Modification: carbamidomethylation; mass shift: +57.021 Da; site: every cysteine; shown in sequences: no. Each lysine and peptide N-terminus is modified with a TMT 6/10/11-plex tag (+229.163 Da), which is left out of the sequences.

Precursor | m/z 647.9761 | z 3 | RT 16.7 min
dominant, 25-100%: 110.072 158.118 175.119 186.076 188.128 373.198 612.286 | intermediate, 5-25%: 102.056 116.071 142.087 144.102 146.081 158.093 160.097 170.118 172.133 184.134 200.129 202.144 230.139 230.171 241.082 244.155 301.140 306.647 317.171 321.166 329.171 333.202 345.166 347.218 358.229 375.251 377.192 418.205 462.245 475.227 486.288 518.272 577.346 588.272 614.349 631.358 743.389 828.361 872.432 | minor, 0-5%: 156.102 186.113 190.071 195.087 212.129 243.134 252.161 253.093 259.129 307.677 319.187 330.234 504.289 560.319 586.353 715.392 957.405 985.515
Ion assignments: y1 +R = 175.119; y4 +AGD = 418.205; y5 +G = 475.227; y6 +H = 612.286; y6^2 = 306.647; y8 +TD = 828.361; y9 +E = 957.405; b1 +Q = 358.229; b2 +Q = 486.288; b3 +Q = 614.349; b4 +E = 743.389; b5 +E = 872.432; b6 +L = 985.515; y1-NH3 = 158.093; a1 = 330.234; a3 = 586.353; a4 = 715.392; imm. E = 102.056; imm. H = 110.072; tag ion = 230.171
Matches:
1) QQQEELETDHGAGDR, probability 99%
Modified residues: only the fixed ones; Monoisotopic mass: 1940.9027 Da; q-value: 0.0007; Protein match: Bystin (Bysl, O54825); Residues the ladder does not order: T8-D9, A12-D14

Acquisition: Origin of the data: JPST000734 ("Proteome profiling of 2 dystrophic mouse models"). Sample origin: Mus musculus. The digesting enzyme was trypsin. Mass spectrometer Q Exactive, fragmentation HCD.